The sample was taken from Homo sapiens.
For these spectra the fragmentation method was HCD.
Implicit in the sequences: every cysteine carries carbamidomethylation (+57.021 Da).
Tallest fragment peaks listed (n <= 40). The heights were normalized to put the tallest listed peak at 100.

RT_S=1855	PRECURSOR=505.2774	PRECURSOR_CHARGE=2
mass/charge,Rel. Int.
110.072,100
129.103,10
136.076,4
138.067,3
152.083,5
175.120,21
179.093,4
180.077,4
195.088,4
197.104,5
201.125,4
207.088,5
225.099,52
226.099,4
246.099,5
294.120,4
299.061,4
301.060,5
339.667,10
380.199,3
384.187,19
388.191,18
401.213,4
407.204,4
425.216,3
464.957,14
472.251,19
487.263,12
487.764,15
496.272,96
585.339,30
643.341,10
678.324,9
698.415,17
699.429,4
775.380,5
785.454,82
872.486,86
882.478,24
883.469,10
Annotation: 175.12 y1, 401.21 y3, 472.25 y4, 585.34 y5, 785.45 y7, 872.49 y8, 225.10 b2, 425.22 b4, 384.19 y3-NH3, 207.09 b2-H2O, 294.12 b3-H2O, 407.20 b4-H2O, 197.10 a2, 496.27 precursor-H2O 2+, 201.13 SI internal, 110.07 imm(H)
Peptide candidates:
* HSSILAPER [99%]
Monoisotopic mass: 1008.5352 Da
Intensity explained: 72%
Bonds covered: 6 of 8
Observed mass: 1008.540 Da
Stretches of unproven order: S3-I4, P7-E8